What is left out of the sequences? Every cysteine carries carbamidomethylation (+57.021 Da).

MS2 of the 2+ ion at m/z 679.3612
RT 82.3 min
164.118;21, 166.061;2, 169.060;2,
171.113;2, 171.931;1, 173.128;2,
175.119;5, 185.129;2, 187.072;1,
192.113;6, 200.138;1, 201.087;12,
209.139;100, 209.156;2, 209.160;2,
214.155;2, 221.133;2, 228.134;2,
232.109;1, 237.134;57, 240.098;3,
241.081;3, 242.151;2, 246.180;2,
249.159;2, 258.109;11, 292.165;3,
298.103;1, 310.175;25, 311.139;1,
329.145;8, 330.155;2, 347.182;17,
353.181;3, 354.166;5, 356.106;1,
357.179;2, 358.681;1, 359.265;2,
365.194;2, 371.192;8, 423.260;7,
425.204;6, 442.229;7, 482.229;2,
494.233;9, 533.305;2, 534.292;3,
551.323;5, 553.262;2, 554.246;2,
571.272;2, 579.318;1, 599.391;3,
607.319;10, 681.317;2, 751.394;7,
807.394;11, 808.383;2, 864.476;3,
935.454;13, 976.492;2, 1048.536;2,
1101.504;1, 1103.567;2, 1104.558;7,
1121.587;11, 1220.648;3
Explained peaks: 185.129 internal LA, 200.138 internal VQ-CO, 201.087 internal AE, 209.139 a2, 214.155 internal QL-CO, 228.134 internal VQ, 237.134 b2, 240.098 internal QE-H2O, 242.151 internal QL, 258.109 internal QE, 292.165 y2-H2O, 310.175 y2, 329.145 internal AEQ, 347.182 b3-H2O, 353.181 internal QEL-H2O, 357.179 internal VQE, 365.194 b3, 371.192 internal QEL, 423.260 y3, 442.229 internal QELA, 494.233 b4, 533.305 y4-H2O, 534.292 y4-NH3, 551.323 y4, 607.319 b5, 751.394 y6, 807.394 b7, 864.476 y7, 935.454 b8, 976.492 y8-NH3, 1048.536 b9, 1103.567 y9-H2O, 1104.558 y9-NH3, 1121.587 y9, 1220.648 y10
Likeliest peptide: HVQELAEQLYK
Conf.: 99%
Elemental formula: C61H96N16O19 | Intensity explained: 80% | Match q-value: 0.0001 | Precursor neutral mass: 1356.708 Da | Residues the ladder does not order: A6-E7, Y10-K11

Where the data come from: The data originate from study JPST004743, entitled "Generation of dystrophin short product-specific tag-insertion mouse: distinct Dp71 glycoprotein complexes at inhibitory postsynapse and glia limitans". Sample species: Mus musculus. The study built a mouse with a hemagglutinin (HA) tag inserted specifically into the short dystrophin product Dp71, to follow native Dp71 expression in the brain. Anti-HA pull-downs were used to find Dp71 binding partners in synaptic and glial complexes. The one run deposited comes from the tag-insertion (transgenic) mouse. Digested with trypsin. Acquired on Q Exactive with HCD.